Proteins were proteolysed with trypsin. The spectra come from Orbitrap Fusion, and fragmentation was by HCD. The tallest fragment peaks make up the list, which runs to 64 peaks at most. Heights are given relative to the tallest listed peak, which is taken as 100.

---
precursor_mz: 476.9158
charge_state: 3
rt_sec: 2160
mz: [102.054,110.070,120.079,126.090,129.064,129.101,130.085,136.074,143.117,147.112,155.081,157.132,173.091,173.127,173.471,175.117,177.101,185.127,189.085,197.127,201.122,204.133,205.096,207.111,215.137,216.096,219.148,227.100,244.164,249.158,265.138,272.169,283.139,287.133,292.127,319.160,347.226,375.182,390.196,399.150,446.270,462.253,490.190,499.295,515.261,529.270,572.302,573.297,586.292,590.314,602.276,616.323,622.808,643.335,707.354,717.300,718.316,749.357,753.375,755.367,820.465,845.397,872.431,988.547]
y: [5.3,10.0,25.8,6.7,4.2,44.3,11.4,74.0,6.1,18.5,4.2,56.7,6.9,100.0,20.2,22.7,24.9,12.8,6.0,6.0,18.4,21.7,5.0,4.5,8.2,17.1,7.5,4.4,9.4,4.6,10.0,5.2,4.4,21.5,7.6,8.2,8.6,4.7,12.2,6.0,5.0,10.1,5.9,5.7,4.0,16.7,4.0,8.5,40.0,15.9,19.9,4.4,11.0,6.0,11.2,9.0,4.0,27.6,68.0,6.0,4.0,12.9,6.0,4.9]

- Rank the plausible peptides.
  AITNAIKDPDAN[+0.9840]GK
How sure: near certain, 99%
Could also be: n/a

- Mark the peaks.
  m/z 129.101: y1-H2O+
m/z 130.085: y1-NH3+
m/z 147.112: y1+
m/z 157.132: a2+
m/z 185.127: b2+
m/z 204.133: y2+
m/z 287.133: int. TNA
m/z 319.160: y3+
m/z 390.196: y4+
m/z 399.150: int. DPDA
m/z 515.261: y10++
m/z 602.276: y6+
m/z 622.808: y12++
m/z 717.300: y7+
m/z 845.397: y8+